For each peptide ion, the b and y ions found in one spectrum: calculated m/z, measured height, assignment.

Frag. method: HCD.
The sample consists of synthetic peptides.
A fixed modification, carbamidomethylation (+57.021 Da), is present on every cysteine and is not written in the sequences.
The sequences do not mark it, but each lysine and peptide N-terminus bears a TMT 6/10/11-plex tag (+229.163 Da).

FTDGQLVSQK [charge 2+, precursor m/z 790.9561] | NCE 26
-----
376.276 (23.0) [y1]
377.239 (23.0) [b1]
478.286 (11.0) [b2]
504.334 (12.0) [y2]
591.366 (44.0) [y3]
593.313 (100.0) [b3]
650.335 (5.0) [b4]
690.435 (18.0) [y4]
778.393 (18.0) [b5]
803.519 (15.0) [y5]
891.477 (19.0) [b6]
931.577 (4.0) [y6]
988.599 (80.0) [y7]
990.546 (27.0) [b7]
1077.578 (7.0) [b8]
1103.626 (11.0) [y8]
1204.673 (20.0) [y9]
1205.636 (13.0) [b9]
-----

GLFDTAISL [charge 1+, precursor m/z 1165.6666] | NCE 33
-----
287.192 (13.0) [b1]
400.276 (30.0) [b2]
547.344 (21.0) [b3]
662.371 (100.0) [b4]
763.419 (47.0) [b5]
834.456 (86.0) [b6]
947.540 (43.0) [b7]
1034.572 (13.0) [b8]
-----

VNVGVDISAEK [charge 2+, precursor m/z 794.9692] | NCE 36
-----
329.239 (100.0) [b1]
376.276 (15.4) [y1]
443.282 (100.0) [b2]
542.350 (46.1) [b3]
599.371 (38.5) [b4]
698.440 (23.1) [b5]
776.472 (92.3) [y5]
813.467 (84.6) [b6]
891.498 (38.5) [y6]
990.567 (15.4) [y7]
1047.588 (84.6) [y8]
1146.657 (30.8) [y9]
1260.700 (53.9) [y10]
-----

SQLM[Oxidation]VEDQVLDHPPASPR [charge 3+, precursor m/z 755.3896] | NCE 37
-----
175.119 (6.0) [y1]
264.150 (4.0) [y5^2+]
272.172 (11.0) [y2]
312.677 (22.0) [y6^2+]
317.202 (4.0) [b1]
359.204 (5.0) [y3]
381.206 (9.0) [y7^2+]
430.241 (4.0) [y4]
438.720 (2.0) [y8^2+]
445.261 (10.0) [b2]
495.262 (2.0) [y9^2+]
527.294 (26.0) [y5]
544.796 (3.0) [y10^2+]
558.345 (19.0) [b3]
608.825 (2.0) [y11^2+]
624.346 (100.0) [y6]
705.380 (24.0) [b4]
761.405 (39.0) [y7]
804.449 (10.0) [b5]
820.911 (3.0) [b12^2+]
876.432 (14.0) [y8]
933.491 (5.0) [b6]
989.516 (12.0) [y9]
1048.518 (7.0) [b7]
1088.585 (4.0) [y10]
1176.577 (6.0) [b8]
1275.645 (2.0) [b9]
1331.670 (2.0) [y12]
1503.756 (3.0) [b11]
-----

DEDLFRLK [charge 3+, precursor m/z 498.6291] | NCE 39
-----
245.184 (1.0) [y2^2+]
323.234 (5.0) [y3^2+]
345.197 (20.0) [b1]
376.276 (54.0) [y1]
396.768 (5.0) [y4^2+]
453.310 (89.0) [y5^2+]
474.240 (17.0) [b2]
489.360 (51.0) [y2]
503.264 (15.0) [b6^2+]
510.824 (9.0) [y6^2+]
559.806 (1.0) [b7^2+]
575.345 (15.0) [y7^2+]
589.267 (100.0) [b3]
702.351 (25.0) [b4]
849.419 (4.0) [b5]
-----

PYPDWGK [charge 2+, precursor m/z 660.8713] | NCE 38
-----
327.223 (6.0) [b1]
376.276 (20.0) [y1]
416.232 (2.0) [y5^2+]
433.297 (32.0) [y2]
490.286 (73.0) [b2]
587.339 (1.0) [b3]
619.377 (100.0) [y3]
702.366 (64.0) [b4]
734.403 (9.0) [y4]
831.456 (100.0) [y5]
888.445 (6.0) [b5]
945.467 (4.0) [b6]
994.520 (10.0) [y6]
-----

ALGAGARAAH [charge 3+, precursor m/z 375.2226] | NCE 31
-----
156.077 (100.0) [y1]
227.114 (4.0) [y2]
291.659 (9.0) [y6^2+]
298.151 (3.0) [y3]
301.207 (14.0) [b1]
327.178 (14.0) [y7^2+]
355.688 (53.0) [y8^2+]
412.230 (23.0) [y9^2+]
413.758 (22.0) [b7^2+]
414.291 (3.0) [b2]
449.277 (16.0) [b8^2+]
454.252 (5.0) [y4]
471.313 (48.0) [b3]
484.796 (53.0) [b9^2+]
525.289 (5.0) [y5]
542.350 (4.0) [b4]
582.311 (31.0) [y6]
599.371 (5.0) [b5]
653.348 (9.0) [y7]
710.369 (45.0) [y8]
823.453 (4.0) [y9]
-----